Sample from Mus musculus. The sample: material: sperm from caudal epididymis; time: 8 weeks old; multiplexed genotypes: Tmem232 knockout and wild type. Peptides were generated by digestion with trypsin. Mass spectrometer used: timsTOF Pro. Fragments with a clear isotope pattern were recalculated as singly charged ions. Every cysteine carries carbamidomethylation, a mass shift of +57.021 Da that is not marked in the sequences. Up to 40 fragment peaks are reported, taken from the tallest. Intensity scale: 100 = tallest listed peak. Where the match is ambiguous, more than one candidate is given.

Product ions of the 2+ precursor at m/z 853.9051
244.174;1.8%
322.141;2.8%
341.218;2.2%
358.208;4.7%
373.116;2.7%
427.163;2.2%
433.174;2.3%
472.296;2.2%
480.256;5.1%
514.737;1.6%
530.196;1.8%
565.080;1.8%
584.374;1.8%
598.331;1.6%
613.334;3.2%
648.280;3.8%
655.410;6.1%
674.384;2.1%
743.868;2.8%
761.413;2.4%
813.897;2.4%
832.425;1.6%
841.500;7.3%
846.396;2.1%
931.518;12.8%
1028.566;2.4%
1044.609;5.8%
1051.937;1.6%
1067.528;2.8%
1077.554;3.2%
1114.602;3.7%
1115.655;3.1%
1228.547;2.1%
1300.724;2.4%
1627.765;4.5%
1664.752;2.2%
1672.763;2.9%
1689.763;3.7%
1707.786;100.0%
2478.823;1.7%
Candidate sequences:
1. YGPDCSWWALLNPK - highly likely, 90%
Mods: only the fixed ones; Molecular formula: C80H111N19O21S; Precursor error: +2.0 ppm; Backbone bonds with an ion: 7 of 13; From protein: Isoform 7 of Septin-4 (Septin4, P28661-7); Location: 399-412; Precursor neutral mass: 1705.796 Da; Stretches of unproven order: Y1-G2, P3-D4, S6-W7, N12-K14
What each peak is:
y3 358.208
b4 433.174
y5 584.374
y6 655.410
y12++ 743.868
y7 841.500
y9 1114.602